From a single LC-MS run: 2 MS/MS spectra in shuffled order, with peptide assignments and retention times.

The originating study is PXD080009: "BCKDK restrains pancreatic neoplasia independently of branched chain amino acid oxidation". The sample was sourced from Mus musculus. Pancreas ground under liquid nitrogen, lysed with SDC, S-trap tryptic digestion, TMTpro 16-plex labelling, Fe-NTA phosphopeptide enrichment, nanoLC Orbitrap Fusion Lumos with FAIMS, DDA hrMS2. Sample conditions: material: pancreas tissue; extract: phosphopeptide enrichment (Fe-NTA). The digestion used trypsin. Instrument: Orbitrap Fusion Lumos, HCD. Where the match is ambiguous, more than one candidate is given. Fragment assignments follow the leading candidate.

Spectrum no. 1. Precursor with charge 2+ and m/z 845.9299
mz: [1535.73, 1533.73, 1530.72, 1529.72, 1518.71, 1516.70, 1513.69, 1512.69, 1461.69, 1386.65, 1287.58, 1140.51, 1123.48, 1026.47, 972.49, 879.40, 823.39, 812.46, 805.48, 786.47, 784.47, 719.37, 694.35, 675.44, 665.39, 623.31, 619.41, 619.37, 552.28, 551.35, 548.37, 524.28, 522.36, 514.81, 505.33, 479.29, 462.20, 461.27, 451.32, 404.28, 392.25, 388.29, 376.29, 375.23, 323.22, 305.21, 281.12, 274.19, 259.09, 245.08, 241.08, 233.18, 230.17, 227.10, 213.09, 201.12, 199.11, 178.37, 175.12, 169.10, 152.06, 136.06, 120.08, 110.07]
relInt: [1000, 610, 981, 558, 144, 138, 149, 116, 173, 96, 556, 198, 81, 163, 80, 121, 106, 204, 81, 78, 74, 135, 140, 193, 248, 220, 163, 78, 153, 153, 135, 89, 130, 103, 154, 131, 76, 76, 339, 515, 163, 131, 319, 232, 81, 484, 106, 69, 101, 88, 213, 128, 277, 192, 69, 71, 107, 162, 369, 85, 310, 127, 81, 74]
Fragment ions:
mz,ion
1287.58,y10
404.28,b1
305.21,cleaved tag
175.12,y1
376.29,a1
665.39,b3
375.23,y3
812.46,b4
1140.51,y9
1026.47,y8
551.35,b2
719.37,y6
879.40,y7
120.08,F immonium
1123.48,y9-NH3
972.49,b5
784.47,a4
274.19,y2
Peptide: (tmtpro)-VFNFC(cam)SQETVR
Confidence in the match: 99%
RT (min): 101.3

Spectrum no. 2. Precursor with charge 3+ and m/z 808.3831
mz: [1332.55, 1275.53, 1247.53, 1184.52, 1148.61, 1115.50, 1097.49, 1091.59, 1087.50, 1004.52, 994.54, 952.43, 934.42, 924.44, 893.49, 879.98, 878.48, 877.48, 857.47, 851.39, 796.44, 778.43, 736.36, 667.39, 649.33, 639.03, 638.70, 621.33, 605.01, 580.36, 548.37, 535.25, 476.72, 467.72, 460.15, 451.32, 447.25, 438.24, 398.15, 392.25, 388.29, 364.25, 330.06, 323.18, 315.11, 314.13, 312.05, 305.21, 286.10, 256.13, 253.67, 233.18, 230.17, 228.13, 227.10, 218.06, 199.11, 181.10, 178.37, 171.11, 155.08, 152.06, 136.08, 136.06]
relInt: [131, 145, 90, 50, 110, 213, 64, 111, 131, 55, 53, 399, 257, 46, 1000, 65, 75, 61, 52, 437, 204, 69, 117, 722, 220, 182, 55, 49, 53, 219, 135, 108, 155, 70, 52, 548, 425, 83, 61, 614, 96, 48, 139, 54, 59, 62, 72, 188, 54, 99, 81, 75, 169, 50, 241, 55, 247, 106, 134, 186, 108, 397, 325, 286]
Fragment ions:
mz,ion
893.49,y5
667.39,y3
392.25,b1
451.32,y1
851.39,b5
447.25,y5(2+)
952.43,b6
136.08,Y immonium
934.42,b6-H2O
199.11,PT internal
227.10,PE internal
649.33,b3
580.36,y2
1115.50,b7
796.44,y4
305.21,cleaved tag
171.11,PT-CO internal
1275.53,b8
1087.50,a7
1332.55,b9
736.36,b4
1091.59,y7
1148.61,y8
155.08,GP internal
181.10,PT-H2O internal
256.13,GPT internal
1247.53,a8
438.24,y5-H2O(2+)
778.43,y4-H2O
1097.49,b7-H2O
314.13,PES internal
315.11,C(cam)GP internal
218.06,C(cam)G internal
994.54,y6
460.15,PC(cam)SD internal
621.33,a3
364.25,a1
924.44,a6
Peptide: (tmtpro)-SPC(cam)SDTYC(cam)GPTPESEK(tmtpro)
Confidence in the match: 99%
RT (min): 71.2